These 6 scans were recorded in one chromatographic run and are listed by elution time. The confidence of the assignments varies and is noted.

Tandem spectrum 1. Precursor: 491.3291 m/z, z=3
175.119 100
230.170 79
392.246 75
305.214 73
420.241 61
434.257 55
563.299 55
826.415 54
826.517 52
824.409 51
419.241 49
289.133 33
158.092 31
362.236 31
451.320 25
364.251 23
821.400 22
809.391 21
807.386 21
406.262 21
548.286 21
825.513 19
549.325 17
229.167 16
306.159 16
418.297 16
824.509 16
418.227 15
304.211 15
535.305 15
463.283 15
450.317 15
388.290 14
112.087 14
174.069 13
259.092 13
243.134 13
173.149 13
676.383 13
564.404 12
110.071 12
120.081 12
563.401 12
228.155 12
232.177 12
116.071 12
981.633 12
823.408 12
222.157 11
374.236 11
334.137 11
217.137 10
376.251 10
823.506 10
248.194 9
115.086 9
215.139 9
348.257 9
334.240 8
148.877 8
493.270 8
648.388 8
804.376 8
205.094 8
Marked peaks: none made
Peptide call: unknown

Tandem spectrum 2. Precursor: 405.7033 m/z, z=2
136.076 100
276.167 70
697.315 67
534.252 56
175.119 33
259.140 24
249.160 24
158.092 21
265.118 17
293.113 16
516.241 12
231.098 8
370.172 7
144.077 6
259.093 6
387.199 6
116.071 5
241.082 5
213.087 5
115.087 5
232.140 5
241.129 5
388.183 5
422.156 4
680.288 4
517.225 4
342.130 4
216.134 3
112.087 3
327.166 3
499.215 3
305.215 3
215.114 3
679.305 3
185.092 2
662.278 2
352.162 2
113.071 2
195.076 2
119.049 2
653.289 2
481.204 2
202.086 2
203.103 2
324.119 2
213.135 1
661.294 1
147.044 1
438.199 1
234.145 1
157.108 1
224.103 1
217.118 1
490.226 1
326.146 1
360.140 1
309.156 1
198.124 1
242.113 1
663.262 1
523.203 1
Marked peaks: none made
Peptide call: no reliable match

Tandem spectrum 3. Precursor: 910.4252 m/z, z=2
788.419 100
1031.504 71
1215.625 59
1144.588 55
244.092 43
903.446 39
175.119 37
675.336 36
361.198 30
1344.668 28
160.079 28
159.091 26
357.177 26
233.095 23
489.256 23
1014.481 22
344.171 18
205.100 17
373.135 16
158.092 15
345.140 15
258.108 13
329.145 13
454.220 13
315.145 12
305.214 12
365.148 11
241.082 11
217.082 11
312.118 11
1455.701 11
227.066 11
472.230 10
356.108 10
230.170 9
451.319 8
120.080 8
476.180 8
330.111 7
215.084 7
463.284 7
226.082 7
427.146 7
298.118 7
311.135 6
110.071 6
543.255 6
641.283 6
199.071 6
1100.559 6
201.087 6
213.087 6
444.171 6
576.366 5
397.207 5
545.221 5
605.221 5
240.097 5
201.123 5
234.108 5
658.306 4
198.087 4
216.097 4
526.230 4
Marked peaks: none made
Peptide call: unknown

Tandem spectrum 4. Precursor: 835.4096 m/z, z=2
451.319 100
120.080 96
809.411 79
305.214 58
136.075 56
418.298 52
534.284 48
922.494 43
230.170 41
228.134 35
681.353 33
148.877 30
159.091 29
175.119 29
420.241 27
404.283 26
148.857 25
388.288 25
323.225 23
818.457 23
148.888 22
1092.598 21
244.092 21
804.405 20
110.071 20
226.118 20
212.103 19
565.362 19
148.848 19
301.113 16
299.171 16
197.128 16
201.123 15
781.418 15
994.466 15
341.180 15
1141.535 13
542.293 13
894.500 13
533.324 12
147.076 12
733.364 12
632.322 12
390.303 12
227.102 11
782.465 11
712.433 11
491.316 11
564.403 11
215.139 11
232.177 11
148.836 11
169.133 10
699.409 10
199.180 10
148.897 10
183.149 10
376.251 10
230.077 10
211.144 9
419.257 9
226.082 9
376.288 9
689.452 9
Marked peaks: none made
Peptide call: no reliable match

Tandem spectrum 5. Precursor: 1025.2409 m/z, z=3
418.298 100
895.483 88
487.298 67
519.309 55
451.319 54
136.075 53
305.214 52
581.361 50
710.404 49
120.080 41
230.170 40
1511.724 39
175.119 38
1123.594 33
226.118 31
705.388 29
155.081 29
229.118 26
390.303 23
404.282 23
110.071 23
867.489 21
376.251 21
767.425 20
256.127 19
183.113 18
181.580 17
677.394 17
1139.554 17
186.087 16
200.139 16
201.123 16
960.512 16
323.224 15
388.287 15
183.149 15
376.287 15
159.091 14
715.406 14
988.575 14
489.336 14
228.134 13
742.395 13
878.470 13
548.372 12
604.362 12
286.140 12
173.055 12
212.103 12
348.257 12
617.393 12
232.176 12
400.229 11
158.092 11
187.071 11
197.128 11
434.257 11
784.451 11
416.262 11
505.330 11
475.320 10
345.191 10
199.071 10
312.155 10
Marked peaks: none made
Peptide call: no peptide assigned

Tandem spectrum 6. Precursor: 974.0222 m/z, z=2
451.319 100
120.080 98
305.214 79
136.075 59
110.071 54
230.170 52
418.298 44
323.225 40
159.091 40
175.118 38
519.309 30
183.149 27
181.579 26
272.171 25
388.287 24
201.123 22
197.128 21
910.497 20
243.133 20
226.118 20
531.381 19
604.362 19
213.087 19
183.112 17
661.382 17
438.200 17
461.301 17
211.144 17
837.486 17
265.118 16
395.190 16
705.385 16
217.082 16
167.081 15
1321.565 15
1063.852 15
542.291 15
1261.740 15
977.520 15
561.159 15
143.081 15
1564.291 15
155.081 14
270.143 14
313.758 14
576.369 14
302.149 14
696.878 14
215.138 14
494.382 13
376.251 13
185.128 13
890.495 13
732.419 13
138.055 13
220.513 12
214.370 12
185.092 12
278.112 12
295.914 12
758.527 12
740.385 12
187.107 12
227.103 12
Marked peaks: none made
Peptide call: unassigned

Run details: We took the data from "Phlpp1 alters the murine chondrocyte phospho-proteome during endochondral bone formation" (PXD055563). Sample source (organism): Mus musculus. Peptides were produced with trypsin as the protease. Instrument of acquisition: Orbitrap Fusion Lumos.